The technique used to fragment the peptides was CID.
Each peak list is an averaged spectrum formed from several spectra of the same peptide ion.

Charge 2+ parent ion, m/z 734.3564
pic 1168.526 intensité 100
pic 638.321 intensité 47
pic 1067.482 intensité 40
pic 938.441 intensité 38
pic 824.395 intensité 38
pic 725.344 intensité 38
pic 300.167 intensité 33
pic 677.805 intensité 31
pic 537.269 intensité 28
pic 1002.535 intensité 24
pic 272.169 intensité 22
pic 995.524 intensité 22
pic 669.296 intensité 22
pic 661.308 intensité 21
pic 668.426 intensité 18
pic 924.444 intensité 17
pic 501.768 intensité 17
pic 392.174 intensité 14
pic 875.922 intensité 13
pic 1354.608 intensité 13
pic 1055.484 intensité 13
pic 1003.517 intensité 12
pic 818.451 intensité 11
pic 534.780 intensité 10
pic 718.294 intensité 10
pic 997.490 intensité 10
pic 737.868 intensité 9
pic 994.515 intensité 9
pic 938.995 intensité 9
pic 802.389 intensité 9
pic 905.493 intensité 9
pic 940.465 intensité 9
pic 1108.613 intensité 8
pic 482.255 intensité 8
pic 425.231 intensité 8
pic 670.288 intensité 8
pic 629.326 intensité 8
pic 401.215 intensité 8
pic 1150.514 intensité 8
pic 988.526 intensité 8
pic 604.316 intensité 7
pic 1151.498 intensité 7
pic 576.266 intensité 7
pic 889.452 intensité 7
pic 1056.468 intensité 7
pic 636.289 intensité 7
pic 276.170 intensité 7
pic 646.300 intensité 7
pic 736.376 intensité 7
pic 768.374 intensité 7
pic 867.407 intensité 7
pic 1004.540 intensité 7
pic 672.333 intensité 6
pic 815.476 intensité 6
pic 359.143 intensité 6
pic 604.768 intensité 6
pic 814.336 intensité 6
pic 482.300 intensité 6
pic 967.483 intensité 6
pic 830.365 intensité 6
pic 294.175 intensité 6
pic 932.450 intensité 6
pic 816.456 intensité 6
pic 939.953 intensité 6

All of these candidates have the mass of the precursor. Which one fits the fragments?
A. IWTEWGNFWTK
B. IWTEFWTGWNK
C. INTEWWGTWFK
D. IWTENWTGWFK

D. Matched b and y fragment ions: 7 for A, 7 for B, 6 for C and 12 for D.

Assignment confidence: high, 99%
Identified fragments: 294.18 -> y2; 537.27 -> y4; 638.32 -> y5; 824.40 -> y6; 938.44 -> y7; 1067.48 -> y8; 1168.53 -> y9; 1354.61 -> y10; 677.81 -> y10++; 300.17 -> b2; 401.22 -> b3; 830.37 -> b6; 276.17 -> y2-H2O; 1150.51 -> y9-H2O; 1151.50 -> y9-NH3; 669.30 -> y10-NH3++; 272.17 -> a2; 725.34 -> precursor-H2O++